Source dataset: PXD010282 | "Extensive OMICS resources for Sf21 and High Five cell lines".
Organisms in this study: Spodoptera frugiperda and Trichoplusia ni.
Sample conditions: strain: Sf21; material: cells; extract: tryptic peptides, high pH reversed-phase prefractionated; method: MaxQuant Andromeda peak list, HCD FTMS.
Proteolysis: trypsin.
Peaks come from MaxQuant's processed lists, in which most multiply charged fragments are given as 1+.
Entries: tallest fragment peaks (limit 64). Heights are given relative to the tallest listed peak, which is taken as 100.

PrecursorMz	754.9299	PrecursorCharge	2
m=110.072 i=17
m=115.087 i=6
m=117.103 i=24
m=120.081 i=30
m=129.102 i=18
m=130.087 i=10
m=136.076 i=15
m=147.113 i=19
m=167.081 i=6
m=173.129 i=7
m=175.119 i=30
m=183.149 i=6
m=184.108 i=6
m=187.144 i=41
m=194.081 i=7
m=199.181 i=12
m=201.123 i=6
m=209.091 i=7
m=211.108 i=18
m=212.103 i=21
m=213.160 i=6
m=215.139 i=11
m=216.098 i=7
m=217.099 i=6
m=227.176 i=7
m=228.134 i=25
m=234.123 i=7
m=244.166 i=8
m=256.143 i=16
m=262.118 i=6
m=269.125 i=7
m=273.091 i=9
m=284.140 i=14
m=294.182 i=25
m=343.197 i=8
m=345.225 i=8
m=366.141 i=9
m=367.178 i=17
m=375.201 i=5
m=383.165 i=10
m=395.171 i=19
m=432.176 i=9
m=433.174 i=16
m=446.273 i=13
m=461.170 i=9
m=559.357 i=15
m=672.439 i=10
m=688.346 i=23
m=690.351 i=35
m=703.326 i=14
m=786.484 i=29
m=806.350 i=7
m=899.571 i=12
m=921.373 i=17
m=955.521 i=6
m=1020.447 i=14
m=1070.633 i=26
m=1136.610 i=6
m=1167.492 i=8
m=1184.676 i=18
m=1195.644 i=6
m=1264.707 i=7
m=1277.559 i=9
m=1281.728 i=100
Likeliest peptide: VQPNGNINLLTGIR
P(correct): 0.99
Precursor error: -1.2 ppm | Precursor neutral mass: 1507.845 Da | Order not fixed by the main ion series: V1-Q2, G5-N6, G12-I13
Peak annotations: 175.12 = y(1) | 345.23 = y(3) | 446.27 = y(4) | 559.36 = y(5) | 672.44 = y(6) | 786.48 = y(7) | 899.57 = y(8) | 1070.63 = y(10) | 1184.68 = y(11) | 1281.73 = y(12) | 228.13 = b(2) | 1264.71 = y(12)-NH3 | 211.11 = b(2)-NH3 | 269.13 = internal PNG | 383.17 = internal PNGN